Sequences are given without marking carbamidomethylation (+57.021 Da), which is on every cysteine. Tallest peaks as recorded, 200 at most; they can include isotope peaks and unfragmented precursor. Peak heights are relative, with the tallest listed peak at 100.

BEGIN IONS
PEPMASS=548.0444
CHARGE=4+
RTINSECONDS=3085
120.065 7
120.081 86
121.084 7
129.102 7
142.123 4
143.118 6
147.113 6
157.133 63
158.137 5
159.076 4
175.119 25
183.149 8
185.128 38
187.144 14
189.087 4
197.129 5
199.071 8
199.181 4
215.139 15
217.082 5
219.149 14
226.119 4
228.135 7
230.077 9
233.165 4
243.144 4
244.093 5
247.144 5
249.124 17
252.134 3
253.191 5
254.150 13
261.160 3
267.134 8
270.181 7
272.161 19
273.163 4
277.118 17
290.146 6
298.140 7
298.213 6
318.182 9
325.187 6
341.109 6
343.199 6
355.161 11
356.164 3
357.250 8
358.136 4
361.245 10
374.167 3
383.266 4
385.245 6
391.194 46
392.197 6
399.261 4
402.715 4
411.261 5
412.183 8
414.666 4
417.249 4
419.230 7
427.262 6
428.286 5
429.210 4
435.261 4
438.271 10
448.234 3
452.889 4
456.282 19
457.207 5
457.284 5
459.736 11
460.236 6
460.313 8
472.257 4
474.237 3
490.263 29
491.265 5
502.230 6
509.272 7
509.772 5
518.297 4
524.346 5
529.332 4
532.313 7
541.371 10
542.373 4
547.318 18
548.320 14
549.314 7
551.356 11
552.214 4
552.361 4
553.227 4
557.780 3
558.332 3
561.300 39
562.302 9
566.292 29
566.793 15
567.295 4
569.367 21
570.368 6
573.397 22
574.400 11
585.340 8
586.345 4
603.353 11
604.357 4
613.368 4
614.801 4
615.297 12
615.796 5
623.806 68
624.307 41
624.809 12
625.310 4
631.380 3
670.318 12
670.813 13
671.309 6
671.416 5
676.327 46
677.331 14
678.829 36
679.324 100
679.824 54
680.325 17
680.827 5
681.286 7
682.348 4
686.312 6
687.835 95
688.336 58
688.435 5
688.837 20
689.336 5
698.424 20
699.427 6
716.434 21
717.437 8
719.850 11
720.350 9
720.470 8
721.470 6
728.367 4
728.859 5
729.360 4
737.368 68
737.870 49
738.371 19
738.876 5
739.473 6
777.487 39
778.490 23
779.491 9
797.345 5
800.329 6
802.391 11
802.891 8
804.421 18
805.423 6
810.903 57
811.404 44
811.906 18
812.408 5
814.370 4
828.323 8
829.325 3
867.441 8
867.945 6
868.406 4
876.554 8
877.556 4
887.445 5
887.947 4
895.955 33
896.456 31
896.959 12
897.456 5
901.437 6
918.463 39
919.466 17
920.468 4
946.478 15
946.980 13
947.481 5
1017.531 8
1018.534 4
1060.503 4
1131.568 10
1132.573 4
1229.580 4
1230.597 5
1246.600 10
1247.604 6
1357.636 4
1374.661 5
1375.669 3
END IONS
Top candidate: ALLTGLFVQDNVNKDAVTDR
Confidence: 99%
Lower-ranked matches: n/a
Modified residues: none | Elemental formula: C95H157N27O32 | Monoisotopic mass: 2188.1488 Da | Error: -0.1 ppm | Intensity explained: 78% | Cleavages seen: 18 of 19 | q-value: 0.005 | Species: Saccharomyces cerevisiae | Neutral mass: 2188.148 Da | Order taken from the database: A1-L2
Labelled peaks: 175.12 (y1) | 290.15 (y2) | 391.19 (y3) | 490.26 (y4) | 561.30 (y5) | 676.33 (y6) | 804.42 (y7) | 402.72 (y7 2+) | 918.46 (y8) | 459.74 (y8 2+) | 1017.53 (y9) | 509.27 (y9 2+) | 1131.57 (y10) | 566.29 (y10 2+) | 1246.60 (y11) | 623.81 (y11 2+) | 1374.66 (y12) | 687.84 (y12 2+) | 737.37 (y13 2+) | 810.90 (y14 2+) | 867.44 (y15 2+) | 895.96 (y16 2+) | 946.48 (y17 2+) | 185.13 (b2) | 298.21 (b3) | 399.26 (b4) | 456.28 (b5) | 569.37 (b6) | 716.43 (b7) | 374.17 (y3-NH3) | 472.26 (y4-H2O) | 901.44 (y8-NH3) | 557.78 (y10-NH3 2+) | 1229.58 (y11-NH3) | 614.80 (y11-H2O 2+) | 615.30 (y11-NH3 2+) | 1357.64 (y12-NH3) | 678.83 (y12-H2O 2+) | 679.32 (y12-NH3 2+) | 728.37 (y13-H2O 2+) | 728.86 (y13-NH3 2+) | 802.39 (y14-NH3 2+) | 887.45 (y16-NH3 2+) | 438.27 (b5-H2O) | 551.36 (b6-H2O) | 698.42 (b7-H2O) | 157.13 (a2) | 428.29 (a5) | 541.37 (a6) | 688.44 (a7) | 159.08 (internal TG) | 187.14 (internal LT-CO) | 189.09 (internal TD-CO) | 197.13 (internal LT-H2O) | 199.07 (internal TD-H2O) | 215.14 (internal LT) | 217.08 (internal TD) | 219.15 (internal FV-CO) | 228.14 (internal VQ) | 230.08 (internal DN) | 233.17 (internal LF-CO) | 243.14 (internal NK) | 244.09 (internal QD) | 247.14 (internal FV) | 254.15 (internal LTG-H2O) | 261.16 (internal LF) | 272.16 (internal LTG) | 318.18 (internal GLF) | 358.14 (internal QDN) | 385.25 (internal LLTG) | 417.25 (internal GLFV) | 419.23 (internal TGLF) | 429.21 (internal NKDA) | 457.21 (internal VQDN) | 120.08 (imm F) | 121.08 (imm F isotope) | 158.14 (a2 isotope) | 273.16 (internal LTG isotope) | 392.20 (y3 isotope) | 457.28 (b5 isotope) | 460.24 (y8 2+ isotope) | 491.27 (y4 isotope) | 509.77 (y9 2+ isotope) | 542.37 (a6 isotope) | 552.36 (b6-H2O isotope) | 562.30 (y5 isotope) | 566.79 (y10 2+ isotope) | 567.30 (y10 2+ 2nd isotope) | 570.37 (b6 isotope) | 615.80 (y11-NH3 2+ isotope) | 624.31 (y11 2+ isotope) | 624.81 (y11 2+ 2nd isotope) | 625.31 (y11 2+ 3rd isotope) | 677.33 (y6 isotope) | 679.82 (y12-NH3 2+ isotope) | 680.33 (y12-NH3 2+ 2nd isotope) | 680.83 (y12-NH3 2+ 3rd isotope) | 688.34 (y12 2+ isotope) | 688.84 (y12 2+ 2nd isotope) | 689.34 (y12 2+ 3rd isotope) | 699.43 (b7-H2O isotope) | 717.44 (b7 isotope) | 729.36 (y13-NH3 2+ isotope) | 737.87 (y13 2+ isotope) | 738.37 (y13 2+ 2nd isotope) | 738.88 (y13 2+ 3rd isotope) | 802.89 (y14-NH3 2+ isotope) | 805.42 (y7 isotope) | 811.40 (y14 2+ isotope) | 811.91 (y14 2+ 2nd isotope) | 812.41 (y14 2+ 3rd isotope) | 867.95 (y15 2+ isotope) | 887.95 (y16-NH3 2+ isotope) | 896.46 (y16 2+ isotope) | 896.96 (y16 2+ 2nd isotope) | 897.46 (y16 2+ 3rd isotope) | 919.47 (y8 isotope) | 920.47 (y8 2nd isotope) | 946.98 (y17 2+ isotope) | 947.48 (y17 2+ 2nd isotope) | 1018.53 (y9 isotope) | 1132.57 (y10 isotope) | 1247.60 (y11 isotope) | 1375.67 (y12 isotope)

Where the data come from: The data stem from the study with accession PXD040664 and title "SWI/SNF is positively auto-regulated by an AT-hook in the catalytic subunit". Derived from Saccharomyces cerevisiae. Sample conditions: material: purified SWI/SNF complex bound to nucleosomes; treatment: BS3 crosslinking; dose: 115 uM BS3; time: 2 h crosslinking. Proteins were digested with trypsin. Acquisition: HCD on LTQ Orbitrap Elite.